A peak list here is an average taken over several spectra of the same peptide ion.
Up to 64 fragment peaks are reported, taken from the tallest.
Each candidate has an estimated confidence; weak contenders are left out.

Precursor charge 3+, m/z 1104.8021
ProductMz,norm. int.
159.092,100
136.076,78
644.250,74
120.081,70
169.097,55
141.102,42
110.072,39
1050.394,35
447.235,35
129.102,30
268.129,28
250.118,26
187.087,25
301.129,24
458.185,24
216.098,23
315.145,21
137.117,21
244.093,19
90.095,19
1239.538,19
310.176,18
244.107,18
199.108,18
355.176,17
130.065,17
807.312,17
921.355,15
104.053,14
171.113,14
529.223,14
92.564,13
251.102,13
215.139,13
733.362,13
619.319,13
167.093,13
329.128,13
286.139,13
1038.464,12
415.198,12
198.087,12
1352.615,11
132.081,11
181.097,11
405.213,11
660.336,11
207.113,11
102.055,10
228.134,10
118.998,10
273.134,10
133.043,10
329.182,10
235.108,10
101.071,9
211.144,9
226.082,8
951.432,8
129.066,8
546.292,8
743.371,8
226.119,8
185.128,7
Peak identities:
* 310.176 = y2
* 447.235 = y3
* 619.319 = y5
* 733.362 = y6
* 951.432 = y8
* 1038.464 = y9
* 1239.538 = y11
* 1352.615 = y12
* 129.066 = b2
* 315.145 = b3
* 129.102 = y1-H2O
* 101.071 = a2
* 268.129 = int. PTS-H2O
* 286.139 = int. PTS
* 546.292 = int. PTSFL
* 102.055 = imm(E)
* 104.053 = imm(M)
* 110.072 = imm(H)
* 120.081 = imm(F)
* 133.043 = imm(C(cam))
* 136.076 = imm(Y)
* 159.092 = imm(W)
ID: AGWC(cam)ADYN(deam)EPTSFLN(deam)TMLSNSSMNTAHYK
Certainty: 90%
Mods: carbamidomethylation on C4, deamidation on N8 and deamidation on N15
Formula: C142H206N36O50S3
Matched intensity: 43%
Source protein: Periplasmic oligopeptide-binding protein OppA (oppA, P23843)
Protein positions: 440-468
Residues whose order the peaks leave open: A1-G2, C4-M17, S19-N20, S22-M23, T25-A26, Y28-K29

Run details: Source organism: Escherichia coli. The fragments were produced by HCD.